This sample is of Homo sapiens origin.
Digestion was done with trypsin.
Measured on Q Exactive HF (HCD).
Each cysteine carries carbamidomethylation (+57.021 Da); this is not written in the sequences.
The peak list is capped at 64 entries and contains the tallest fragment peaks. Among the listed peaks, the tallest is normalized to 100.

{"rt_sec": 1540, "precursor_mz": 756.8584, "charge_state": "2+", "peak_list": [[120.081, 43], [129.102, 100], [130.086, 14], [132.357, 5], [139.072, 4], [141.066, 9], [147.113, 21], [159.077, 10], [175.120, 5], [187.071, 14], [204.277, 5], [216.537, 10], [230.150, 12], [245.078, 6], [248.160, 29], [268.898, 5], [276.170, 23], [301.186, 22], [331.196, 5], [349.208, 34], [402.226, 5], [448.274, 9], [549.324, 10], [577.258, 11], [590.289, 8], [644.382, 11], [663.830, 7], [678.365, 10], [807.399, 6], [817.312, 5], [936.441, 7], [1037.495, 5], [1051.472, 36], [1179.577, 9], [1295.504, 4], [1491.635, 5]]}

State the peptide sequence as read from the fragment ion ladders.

Precursor m/z = 756.8584, charge = 2+, neutral mass = 1511.702 Da.

Here is the y series, read from the C-terminus and starting from water plus a proton (19.018):
y1 147.113: +128.095 = K
y2 248.160: +101.047 = T
y3 349.208: +101.048 = T
y4 448.274: +99.066 = V
y5 549.324: +101.050 = T
y6 678.365: +129.041 = E
y7 807.399: +129.034 = E
y8 936.441: +129.042 = E
y9 1051.472: +115.031 = D
y10 1179.577: +128.105 = K
What is left from the last y ion to MH+: 333.13 = possibly F + W, or M(+15.99) + W

The b series is read from the N-terminus and starts from a proton (1.007):
b? 187.071: +186.064 = possibly W, or A + D, or E + G
b? 577.258: +390.187 = a gap, not read here

The complement of y 1179.577 lies 147.07 from b 187.071: F

Sequence with mass gaps: <gap 186.064>FKDEEETVTTK.

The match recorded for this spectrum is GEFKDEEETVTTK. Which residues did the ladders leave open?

Gap 186.064 -> GE (186.064)
Whole peptide: calculated 1511.699 Da, measured 1511.702.

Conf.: 99%
Fragment assignments: 120.081 = imm(F); 129.102 = y1-H2O; 130.086 = y1-NH3; 147.113 = y1; 159.077 = a2; 187.071 = b2; 230.150 = y2-H2O; 245.078 = internal DE; 248.160 = y2; 276.170 = internal FK; 331.196 = y3-H2O; 349.208 = y3; 448.274 = y4; 549.324 = y5; 577.258 = b5; 590.289 = y10^2+; 663.830 = y11^2+; 678.365 = y6; 807.399 = y7; 936.441 = y8; 1051.472 = y9; 1179.577 = y10